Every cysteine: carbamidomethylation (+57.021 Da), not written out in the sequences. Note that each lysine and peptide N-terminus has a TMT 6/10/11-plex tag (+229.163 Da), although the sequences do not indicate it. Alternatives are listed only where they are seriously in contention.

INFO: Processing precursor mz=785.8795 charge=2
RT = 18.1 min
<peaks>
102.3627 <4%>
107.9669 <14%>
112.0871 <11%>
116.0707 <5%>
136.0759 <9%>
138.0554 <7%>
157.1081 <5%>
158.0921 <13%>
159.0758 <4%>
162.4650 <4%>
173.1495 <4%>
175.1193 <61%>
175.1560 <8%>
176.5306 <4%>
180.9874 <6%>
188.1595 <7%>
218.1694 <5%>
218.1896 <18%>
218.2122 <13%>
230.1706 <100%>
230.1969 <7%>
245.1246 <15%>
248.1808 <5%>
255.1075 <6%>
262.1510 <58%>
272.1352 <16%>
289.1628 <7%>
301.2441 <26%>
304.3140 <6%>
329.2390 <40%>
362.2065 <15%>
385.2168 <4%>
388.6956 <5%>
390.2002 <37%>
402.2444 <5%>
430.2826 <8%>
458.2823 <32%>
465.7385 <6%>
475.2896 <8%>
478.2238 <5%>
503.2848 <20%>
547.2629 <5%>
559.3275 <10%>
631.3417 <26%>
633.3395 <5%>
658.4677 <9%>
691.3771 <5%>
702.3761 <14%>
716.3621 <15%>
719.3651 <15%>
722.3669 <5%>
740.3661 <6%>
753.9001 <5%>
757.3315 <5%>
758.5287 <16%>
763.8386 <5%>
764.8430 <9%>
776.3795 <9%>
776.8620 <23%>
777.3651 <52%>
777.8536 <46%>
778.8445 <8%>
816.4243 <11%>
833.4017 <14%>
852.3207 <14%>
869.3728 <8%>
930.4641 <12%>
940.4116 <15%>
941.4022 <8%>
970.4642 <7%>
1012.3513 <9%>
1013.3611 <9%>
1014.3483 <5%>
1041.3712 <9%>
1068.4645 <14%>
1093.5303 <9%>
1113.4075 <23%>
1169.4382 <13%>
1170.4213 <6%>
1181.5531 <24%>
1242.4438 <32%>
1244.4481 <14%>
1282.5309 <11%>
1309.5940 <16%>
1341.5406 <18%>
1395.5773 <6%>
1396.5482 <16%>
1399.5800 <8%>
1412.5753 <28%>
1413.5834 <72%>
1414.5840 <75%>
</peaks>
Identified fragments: [(175.1193, "y1"), (262.1510, "y2"), (478.2238, "y4"), (869.3728, "y7"), (940.4116, "y8"), (1068.4645, "y9"), (1181.5531, "y10"), (390.2002, "b1"), (503.2848, "b2"), (631.3417, "b3"), (702.3761, "b4"), (816.4243, "b5"), (930.4641, "b6"), (1093.5303, "b7"), (1309.5940, "b9"), (157.1081, "y1-H2O"), (158.0921, "y1-NH3"), (245.1246, "y2-NH3"), (362.2065, "a1"), (475.2896, "a2"), (776.8620, "parent-H2O++"), (777.3651, "parent-NH3++"), (112.0871, "R-NH3 immonium"), (136.0759, "Y immonium"), (230.1706, "cleaved tag")]
Match: CLQANNYSESR (confidence 99%)
Modified residues: only the fixed ones
Formula: C61[13C]4H104N19[15N]O23S
Error: +2.3 ppm
Cleavages seen: 9 of 10
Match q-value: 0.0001
From protein: Cx9C motif-containing protein 4 (Cmc4, A6KNC3)
Residues: 17-27
Organism: Rattus norvegicus
Observed mass: 1569.744 Da

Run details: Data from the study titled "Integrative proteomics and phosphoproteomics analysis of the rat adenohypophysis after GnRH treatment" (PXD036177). The sample is from Rattus norvegicus. The sample: material: adenohypophysis; multiplexed conditions: negative control and GnRH (gonadorelin) treated. The proteins underwent trypsin digestion. Fragmentation was carried out by HCD, with Q Exactive HF as the instrument.